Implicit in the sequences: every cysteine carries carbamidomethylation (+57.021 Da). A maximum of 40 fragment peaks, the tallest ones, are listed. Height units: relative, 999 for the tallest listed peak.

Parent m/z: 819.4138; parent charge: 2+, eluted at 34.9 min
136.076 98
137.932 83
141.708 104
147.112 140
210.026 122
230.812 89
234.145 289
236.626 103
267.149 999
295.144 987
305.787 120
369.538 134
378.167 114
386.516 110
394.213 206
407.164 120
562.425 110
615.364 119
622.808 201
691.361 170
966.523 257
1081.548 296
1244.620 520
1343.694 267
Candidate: FFVYDFKENTISK 0.99
Mods: none
Formula: C79H112N16O22
Calculated monoisotopic mass: 1636.8137 Da
Precursor mass error: -0.4 ppm
Matched intensity: 79%
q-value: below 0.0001
Protein: Hypothetical lipoprotein (Fjoh_1704, A5FJ89)
Residues: 82-94
Residues whose order the peaks leave open: F6-K7, E8-I11
Identified fragments: 136.076 -> imm Y; 147.112 -> y1; 234.145 -> y2; 267.149 -> a2; 295.144 -> b2; 378.167 -> internal VYD; 394.213 -> b3; 622.808 -> y10 2+; 691.361 -> y6; 966.523 -> y8; 1081.548 -> y9; 1244.620 -> y10; 1343.694 -> y11

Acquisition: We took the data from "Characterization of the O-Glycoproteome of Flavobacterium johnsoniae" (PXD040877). Sample organism: Flavobacterium johnsoniae UW101. The sample: strain: UW101; extract: SDS-PAGE gel bands, trypsin digest. Proteins were digested with trypsin. Instrument used: Orbitrap Fusion Lumos.